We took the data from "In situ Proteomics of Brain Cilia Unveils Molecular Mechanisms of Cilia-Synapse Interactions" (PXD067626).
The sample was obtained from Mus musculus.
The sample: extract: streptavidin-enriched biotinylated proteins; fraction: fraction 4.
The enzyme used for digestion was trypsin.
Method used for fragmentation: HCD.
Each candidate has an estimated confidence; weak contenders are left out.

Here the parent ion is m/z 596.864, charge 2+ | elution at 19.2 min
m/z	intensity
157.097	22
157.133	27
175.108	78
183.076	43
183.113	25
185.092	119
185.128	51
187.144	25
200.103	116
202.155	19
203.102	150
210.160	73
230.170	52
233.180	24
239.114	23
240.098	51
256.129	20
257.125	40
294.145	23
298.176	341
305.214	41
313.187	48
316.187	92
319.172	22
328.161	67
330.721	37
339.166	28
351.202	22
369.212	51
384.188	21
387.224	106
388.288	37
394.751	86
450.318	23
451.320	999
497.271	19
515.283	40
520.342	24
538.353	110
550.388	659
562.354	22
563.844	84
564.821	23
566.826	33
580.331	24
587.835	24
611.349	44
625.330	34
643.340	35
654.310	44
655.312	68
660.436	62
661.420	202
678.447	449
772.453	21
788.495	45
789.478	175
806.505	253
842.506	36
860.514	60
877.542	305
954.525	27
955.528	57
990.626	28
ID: TTIAQQVK[+304.2071]
How sure: 0.99
Lower-ranked matches: -
Mods: a TMTpro tag on K8 | Monoisotopic mass: 1191.7148 Da | Protein: Vesicle-fusing ATPase (Nsf, P46460) | Species: Mus musculus | Order not fixed by the main ion series: none
Peak annotations:
157.097	22	unassigned
157.133	27	int. IA-CO
175.108	78	a2
183.076	43	unassigned
183.113	25	unassigned
185.092	119	b2-H2O
185.128	51	int. IA
187.144	25	unassigned
200.103	116	int. AQ
202.155	19	unassigned
203.102	150	b2
210.160	73	unassigned
230.170	52	unassigned
233.180	24	unassigned
239.114	23	unassigned
240.098	51	unassigned
256.129	20	unassigned
257.125	40	int. QQ
294.145	23	unassigned
298.176	341	b3-H2O
305.214	41	cleaved tag
313.187	48	int. IAQ
316.187	92	b3
319.172	22	unassigned
328.161	67	int. AQQ
330.721	37	unassigned
339.166	28	unassigned
351.202	22	unassigned
369.212	51	b4-H2O
384.188	21	unassigned
387.224	106	b4
388.288	37	unassigned
394.751	86	unassigned
450.318	23	unassigned
451.320	999	y1
497.271	19	b5-H2O
515.283	40	b5
520.342	24	unassigned
538.353	110	unassigned
550.388	659	y2
562.354	22	unassigned
563.844	84	unassigned
564.821	23	unassigned
566.826	33	unassigned
580.331	24	unassigned
587.835	24	unassigned
611.349	44	unassigned
625.330	34	b6-H2O
643.340	35	b6
654.310	44	unassigned
655.312	68	unassigned
660.436	62	y3-H2O
661.420	202	y3-NH3
678.447	449	y3
772.453	21	unassigned
788.495	45	y4-H2O
789.478	175	y4-NH3
806.505	253	y4
842.506	36	unassigned
860.514	60	y5-NH3
877.542	305	y5
954.525	27	unassigned
955.528	57	unassigned
990.626	28	y6